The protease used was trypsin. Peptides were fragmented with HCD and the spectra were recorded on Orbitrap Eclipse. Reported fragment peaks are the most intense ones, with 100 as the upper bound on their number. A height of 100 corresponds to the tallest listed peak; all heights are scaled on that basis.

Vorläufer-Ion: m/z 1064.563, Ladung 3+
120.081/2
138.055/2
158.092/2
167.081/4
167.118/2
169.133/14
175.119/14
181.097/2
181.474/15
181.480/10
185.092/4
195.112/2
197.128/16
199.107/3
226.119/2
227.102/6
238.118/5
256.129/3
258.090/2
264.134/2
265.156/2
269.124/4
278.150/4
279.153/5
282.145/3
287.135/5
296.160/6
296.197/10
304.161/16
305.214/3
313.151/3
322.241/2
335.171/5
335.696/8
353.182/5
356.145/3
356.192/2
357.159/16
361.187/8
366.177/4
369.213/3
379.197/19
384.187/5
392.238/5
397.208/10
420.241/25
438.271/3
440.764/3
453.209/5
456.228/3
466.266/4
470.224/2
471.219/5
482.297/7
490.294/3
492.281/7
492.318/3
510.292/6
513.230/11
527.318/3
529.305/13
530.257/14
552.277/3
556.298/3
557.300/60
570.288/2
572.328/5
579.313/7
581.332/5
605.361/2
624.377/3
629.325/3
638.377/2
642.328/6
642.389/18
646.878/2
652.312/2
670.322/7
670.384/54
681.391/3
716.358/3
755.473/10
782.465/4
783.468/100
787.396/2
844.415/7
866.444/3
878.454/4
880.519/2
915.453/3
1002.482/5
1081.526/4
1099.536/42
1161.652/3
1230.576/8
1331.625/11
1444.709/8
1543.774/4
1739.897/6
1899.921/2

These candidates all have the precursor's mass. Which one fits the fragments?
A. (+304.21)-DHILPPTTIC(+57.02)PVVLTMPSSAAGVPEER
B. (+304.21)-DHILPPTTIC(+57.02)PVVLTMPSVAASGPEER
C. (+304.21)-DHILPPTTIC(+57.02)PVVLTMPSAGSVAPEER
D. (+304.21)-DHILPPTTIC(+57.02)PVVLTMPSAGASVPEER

Option D, (+304.21)-DHILPPTTIC(+57.02)PVVLTMPSAGASVPEER. In terms of matched b and y ions, the counts are 24 for A, 22 for B, 24 for C and 26 for D.

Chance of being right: 99%
Fragment matches: 158.092 [y1-NH3], 167.081 [int. PS-H2O], 167.118 [int. PP-CO], 169.133 [int. PV-CO], 175.119 [y1], 181.097 [int. PT-H2O], 185.092 [int. PS], 195.112 [int. PP], 197.128 [int. PV], 199.107 [int. PT], 227.102 [int. PE], 238.118 [int. PSA-H2O], 256.129 [int. PSA], 258.090 [int. C(+57.02)P], 278.150 [int. PPT-H2O], 279.153 [b2²⁺], 287.135 [y2-NH3], 296.160 [int. PPT], 296.197 [int. PVV], 304.161 [y2], 305.214 [cleaved tag], 313.151 [int. PSAG], 335.696 [b3²⁺], 356.145 [int. PEE], 357.159 [int. C(+57.02)PV], 384.187 [int. PSAGA], 392.238 [b4²⁺], 397.208 [int. PPTT], 420.241 [b1], 440.764 [b5²⁺], 456.228 [int. C(+57.02)PVV], 471.219 [int. PSAGAS], 510.292 [int. PPTTI], 513.230 [y4-NH3], 529.305 [a2], 530.257 [y4], 557.300 [b2], 581.332 [b8-H2O²⁺], 629.325 [y5], 642.389 [a3], 646.878 [b9²⁺], 670.322 [int. PPTTIC(+57.02)], 670.384 [b3], 716.358 [y6], 755.473 [a4], 783.468 [b4], 787.396 [y7], 844.415 [y8], 880.519 [b5], 915.453 [y9], 1002.482 [y10], 1081.526 [y11-H2O], 1099.536 [y11], 1161.652 [b8-H2O], 1230.576 [y12], 1331.625 [y13], 1444.709 [y14], 1543.774 [y15], 1739.897 [y17], 1899.921 [y18]